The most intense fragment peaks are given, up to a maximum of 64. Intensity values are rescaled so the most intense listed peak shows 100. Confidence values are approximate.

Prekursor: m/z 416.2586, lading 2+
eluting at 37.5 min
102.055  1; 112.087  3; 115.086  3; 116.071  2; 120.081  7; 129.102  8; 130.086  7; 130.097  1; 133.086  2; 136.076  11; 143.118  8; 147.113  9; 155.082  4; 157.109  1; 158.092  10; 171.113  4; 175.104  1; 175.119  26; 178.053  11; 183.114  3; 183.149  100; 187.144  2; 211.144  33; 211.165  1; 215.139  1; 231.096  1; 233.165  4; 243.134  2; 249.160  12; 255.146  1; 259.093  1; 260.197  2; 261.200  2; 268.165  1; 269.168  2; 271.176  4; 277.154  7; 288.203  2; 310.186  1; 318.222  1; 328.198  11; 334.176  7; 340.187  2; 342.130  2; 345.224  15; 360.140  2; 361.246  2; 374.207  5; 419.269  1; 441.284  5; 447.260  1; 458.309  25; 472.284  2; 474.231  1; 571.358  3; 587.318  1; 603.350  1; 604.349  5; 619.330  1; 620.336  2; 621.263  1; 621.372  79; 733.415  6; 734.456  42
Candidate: IPYAVIR (prob. 60%); alternatively PIYAVIR (prob. 10%)
These differ by one swap of neighbours.
Precursor neutral mass: 830.503 Da
Annotated peaks under the best match:
imm(R-NH3)	112.087
imm(Y)	136.076
int AV-CO	143.118
y1-H2O	157.109
y1-NH3	158.092
int AV	171.113
y1	175.119
a2	183.149
b2	211.144
y2-NH3	271.176
y2	288.203
int YAV	334.176
b3	374.207
y4-NH3	441.284
int YAVI	447.260
y4	458.309
y5-NH3	604.349
y5	621.372

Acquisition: Protease: trypsin. Spectra were acquired by HCD fragmentation; the instrument was Q Exactive Plus.